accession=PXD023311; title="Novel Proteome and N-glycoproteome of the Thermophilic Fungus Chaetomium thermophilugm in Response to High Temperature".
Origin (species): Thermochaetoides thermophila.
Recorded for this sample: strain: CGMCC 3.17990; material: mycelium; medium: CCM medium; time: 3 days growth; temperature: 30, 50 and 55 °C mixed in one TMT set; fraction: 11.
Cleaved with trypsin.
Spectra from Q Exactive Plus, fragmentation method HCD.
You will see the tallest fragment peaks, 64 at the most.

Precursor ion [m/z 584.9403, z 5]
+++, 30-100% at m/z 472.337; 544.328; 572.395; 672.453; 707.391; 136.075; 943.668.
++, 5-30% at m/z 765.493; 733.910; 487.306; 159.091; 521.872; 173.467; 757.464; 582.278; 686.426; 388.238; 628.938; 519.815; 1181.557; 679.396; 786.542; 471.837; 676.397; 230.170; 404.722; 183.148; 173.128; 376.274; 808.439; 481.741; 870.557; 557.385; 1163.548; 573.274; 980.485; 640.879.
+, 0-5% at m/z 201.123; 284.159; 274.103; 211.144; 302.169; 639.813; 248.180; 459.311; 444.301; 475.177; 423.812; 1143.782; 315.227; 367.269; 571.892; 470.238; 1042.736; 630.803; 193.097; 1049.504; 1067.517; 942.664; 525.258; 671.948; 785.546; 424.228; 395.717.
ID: (+229.16)-SAVGYTGDSNPLWSITVPLK(+229.16)K(+229.16)
P(correct): 0.99
Explained intensity: 75% | Bonds covered: 17 of 20 | Taxon: Chaetomium thermophilum | Specificity: one end was not made by the enzyme
Peak assignments:
ion	m/z
Y immonium	136.075
W immonium	159.091
int(SI-CO)	173.128
int(PL-CO)	183.148
int(SI)	201.123
int(PL)	211.144
intact tag	230.170
int(TGD)	274.103
int(SIT-H2O)	284.159
int(SIT)	302.169
y4 3+	315.227
y2 2+	367.269
y1	376.274
b2	388.238
y3 2+	423.812
a3	459.311
y4 2+	472.337
b3	487.306
y5 2+	521.872
b4	544.328
y6 2+	572.395
y7 2+	628.938
y8 2+	672.453
a5	679.396
b5	707.391
y9 2+	765.493
b6	808.439
y11 2+	870.557
y4	943.668
b8	980.485
y5	1042.736
b9-H2O	1049.504
b9	1067.517
y6	1143.782
b10-H2O	1163.548
b10	1181.557